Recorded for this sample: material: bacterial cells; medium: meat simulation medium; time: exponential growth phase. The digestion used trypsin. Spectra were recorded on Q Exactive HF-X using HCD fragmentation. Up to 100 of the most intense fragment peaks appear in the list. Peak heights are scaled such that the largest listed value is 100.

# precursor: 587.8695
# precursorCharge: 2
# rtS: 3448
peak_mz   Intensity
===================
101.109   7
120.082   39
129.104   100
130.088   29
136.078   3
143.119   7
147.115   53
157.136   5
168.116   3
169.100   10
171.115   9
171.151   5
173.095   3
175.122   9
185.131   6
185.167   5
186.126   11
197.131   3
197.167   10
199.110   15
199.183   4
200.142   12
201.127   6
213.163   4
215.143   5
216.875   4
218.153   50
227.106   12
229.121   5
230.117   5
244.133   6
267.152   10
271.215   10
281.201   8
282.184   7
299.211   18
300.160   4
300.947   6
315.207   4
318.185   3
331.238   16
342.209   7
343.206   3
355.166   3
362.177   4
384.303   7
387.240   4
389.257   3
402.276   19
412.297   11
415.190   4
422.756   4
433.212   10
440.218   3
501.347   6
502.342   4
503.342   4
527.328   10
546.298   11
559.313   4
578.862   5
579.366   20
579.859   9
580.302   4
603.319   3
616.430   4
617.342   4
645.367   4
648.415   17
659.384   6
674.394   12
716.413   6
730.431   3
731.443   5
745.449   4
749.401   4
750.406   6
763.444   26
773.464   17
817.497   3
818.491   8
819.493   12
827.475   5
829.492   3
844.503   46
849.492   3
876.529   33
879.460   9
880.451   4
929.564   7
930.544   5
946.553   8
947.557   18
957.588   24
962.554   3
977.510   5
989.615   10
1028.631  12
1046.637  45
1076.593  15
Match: KGILDFVALAK, probability 99%
PTMs: none; Matched intensity: 69%; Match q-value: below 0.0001; Order not fixed by the main ion series: none
Interpreted peaks: 129.104 [y1-H2O]; 147.115 [y1]; 218.153 [y2]; 844.503 [b8]; 1046.637 [y10]; 120.082 [imm. F]; 876.529 [y8]; 130.088 [y1-NH3]; 763.444 [y7]; 957.588 [b9]; 402.276 [y4]; 299.211 [b3]; 773.464 [b7]; 648.415 [y6]; 331.238 [y3]; 200.142 [y2-H2O]; 674.394 [b6]; 1028.631 [b10]; 412.297 [b4]; 186.126 [b2]; 527.328 [b5]; 989.615 [y9]; 433.212 [int(DFVA)]; 271.215 [a3]; 169.100 [b2-NH3]; 171.115 [int(GI)]; 281.201 [b3-H2O]; 384.303 [a4]; 143.119 [int(GI-CO)]; 101.109 [a1]; 282.184 [b3-NH3]; 342.209 [int(ILD)]; 501.347 [y5]; 201.127 [y2-NH3]; 185.131 [int(AL)]; 229.121 [int(LD)]; 827.475 [b8-NH3]; 157.136 [int(AL-CO)]; 578.862 [prec-H2O^2]; 362.177 [int(DFV)]; 422.756 [b8^2]; 387.240 [b7^2]; 168.116 [b2-H2O]; 318.185 [int(FVA)]